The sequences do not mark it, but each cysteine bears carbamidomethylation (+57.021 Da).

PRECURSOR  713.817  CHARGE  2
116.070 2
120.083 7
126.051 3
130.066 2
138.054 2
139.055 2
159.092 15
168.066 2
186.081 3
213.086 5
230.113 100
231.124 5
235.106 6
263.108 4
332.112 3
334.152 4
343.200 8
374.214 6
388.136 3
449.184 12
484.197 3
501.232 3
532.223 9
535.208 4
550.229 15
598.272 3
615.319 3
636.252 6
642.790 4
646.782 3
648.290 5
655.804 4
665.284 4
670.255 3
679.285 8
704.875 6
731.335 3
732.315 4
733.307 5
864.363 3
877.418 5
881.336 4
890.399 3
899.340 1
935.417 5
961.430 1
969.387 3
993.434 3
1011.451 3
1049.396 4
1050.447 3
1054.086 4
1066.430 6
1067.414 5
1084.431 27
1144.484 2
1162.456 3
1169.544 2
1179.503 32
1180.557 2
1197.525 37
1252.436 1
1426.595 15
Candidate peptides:
1. DFWTFDSNALPN - 99%
Chemical formula: C66H87N15O21
Monoisotopic mass: 1425.6201 Da
Specificity: one end was not made by the enzyme
Order taken from the database: D1-W3, F5-D6, N8-A9, P11-N12
Fragment annotation: 230.113: y2, 343.200: y3, 615.319: y6, 877.418: y8, 449.184: b3, 550.229: b4, 899.340: b7, 1084.431: b9, 1197.525: b10, 213.086: y2-NH3, 598.272: y6-NH3, 961.430: y9-NH3, 532.223: b4-H2O, 679.285: b5-H2O, 881.336: b7-H2O, 1066.430: b9-H2O, 1067.414: b9-NH3, 1179.503: b10-H2O, 235.106: a2, 120.083: F immonium, 159.092: W immonium

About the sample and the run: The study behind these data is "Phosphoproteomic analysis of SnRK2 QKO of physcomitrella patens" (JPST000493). Recorded for this sample: organism: Physcomitrella patens. Protease used: trypsin. Instrument used: TripleTOF 5600.